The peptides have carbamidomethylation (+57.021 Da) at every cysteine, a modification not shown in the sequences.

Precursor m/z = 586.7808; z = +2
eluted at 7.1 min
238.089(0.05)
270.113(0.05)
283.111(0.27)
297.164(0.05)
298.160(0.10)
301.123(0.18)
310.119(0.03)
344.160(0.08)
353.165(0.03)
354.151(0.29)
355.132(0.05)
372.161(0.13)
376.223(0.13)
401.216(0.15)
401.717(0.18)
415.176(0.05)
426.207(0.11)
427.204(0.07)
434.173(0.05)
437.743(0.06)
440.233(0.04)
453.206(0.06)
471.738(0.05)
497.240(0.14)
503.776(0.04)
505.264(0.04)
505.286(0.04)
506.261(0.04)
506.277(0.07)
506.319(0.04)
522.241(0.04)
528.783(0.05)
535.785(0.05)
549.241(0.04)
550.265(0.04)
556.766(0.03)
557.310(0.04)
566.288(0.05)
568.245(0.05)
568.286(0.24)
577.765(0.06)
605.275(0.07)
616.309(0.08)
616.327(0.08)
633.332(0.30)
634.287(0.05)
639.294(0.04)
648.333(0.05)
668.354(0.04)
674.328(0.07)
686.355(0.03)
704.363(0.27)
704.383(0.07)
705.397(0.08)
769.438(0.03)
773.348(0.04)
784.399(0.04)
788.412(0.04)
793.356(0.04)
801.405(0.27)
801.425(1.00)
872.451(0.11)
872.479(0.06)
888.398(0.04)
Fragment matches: y4 (376.223); y5 +E (505.264); y6 +Q (633.332); y7 +A (704.363); y8 +P (801.405); y8++ (401.216); y9 +A (872.451); b4 (372.161); y6-NH3 (616.309); y7-H2O (686.355); y8-NH3 (784.399); b3-H2O (283.111); b4-NH3 (355.132); b6-H2O (522.241); a4 (344.160); int(PAQEA) (497.240)
ID: EGNAPAQEAASK
Est. probability: 99%
Alternatives: n/a
PTMs: none
Chemical formula: C47H77N15O20
Precursor mass error: +0.1 ppm
Neutral mass: 1171.547 Da
Order not shown by the fragments: E1-N3, A9-K12

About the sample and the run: Origin (species): Arabidopsis thaliana. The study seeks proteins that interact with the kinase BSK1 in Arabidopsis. Seedling proteins extracted in sucrose/Tris buffer, anti-GFP magnetic bead immunoprecipitation, DTT reduction, iodoacetamide alkylation, trypsin digestion; Easy-nLC 1200 coupled to timsTOF Pro LC-MS/MS. Experimental condition: material: seedlings; time: 10 days; extract: anti-GFP immunoprecipitation. The proteins had been digested by trypsin. MS instrument: timsTOF Pro | fragmentation: CID.